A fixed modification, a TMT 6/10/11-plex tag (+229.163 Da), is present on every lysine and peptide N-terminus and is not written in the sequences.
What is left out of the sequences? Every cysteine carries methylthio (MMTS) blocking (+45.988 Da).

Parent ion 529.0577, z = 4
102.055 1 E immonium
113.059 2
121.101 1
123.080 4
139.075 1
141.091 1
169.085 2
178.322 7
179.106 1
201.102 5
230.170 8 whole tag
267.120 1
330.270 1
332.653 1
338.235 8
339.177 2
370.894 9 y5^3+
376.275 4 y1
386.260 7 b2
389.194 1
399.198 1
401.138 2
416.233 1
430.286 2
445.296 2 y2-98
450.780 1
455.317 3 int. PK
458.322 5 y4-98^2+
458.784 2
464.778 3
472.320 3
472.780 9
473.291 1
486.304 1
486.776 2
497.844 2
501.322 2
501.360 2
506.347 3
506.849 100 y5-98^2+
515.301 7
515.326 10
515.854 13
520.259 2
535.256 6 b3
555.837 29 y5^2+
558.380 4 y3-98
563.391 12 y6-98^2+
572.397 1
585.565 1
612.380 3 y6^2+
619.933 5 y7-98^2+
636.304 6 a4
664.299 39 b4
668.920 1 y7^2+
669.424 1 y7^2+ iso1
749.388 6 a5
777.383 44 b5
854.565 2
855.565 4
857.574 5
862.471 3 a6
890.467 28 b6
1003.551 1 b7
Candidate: GVCELLIPKLS[Phospho]K 0.99
Formula: C84[13C]12H169N17[15N]3O25PS2
Calculated mass: 2112.2060 Da
Precursor error: -2.1 ppm
Bond coverage: 7 of 11
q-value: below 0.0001
Protein match: Myomesin 2 (Myom2, Q14BI5)
Order not shown by the fragments: G1-V2, P8-S11

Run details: Sample origin: Mus musculus. The study asks how the natural compound Corylin delays aging in mice, using proteome, phosphoproteome and lysine acetylome profiling of quadriceps, kidney and liver from male and female mice. Young, aged, and aged Corylin-treated mice are compared, with samples multiplexed by TMT 10-plex labeling alongside a pooled reference channel. These runs are the phosphoproteome part. Experimental condition: strain: C57BL/6J; material: quadriceps muscle; extract: TiO2 phosphopeptide enrichment (acetyl-lysine flow-through); sex: female; mixed groups: young, aged, aged + Corylin, pooled reference. The proteins underwent trypsin digestion. Mass spectrometer used: Orbitrap Fusion Lumos.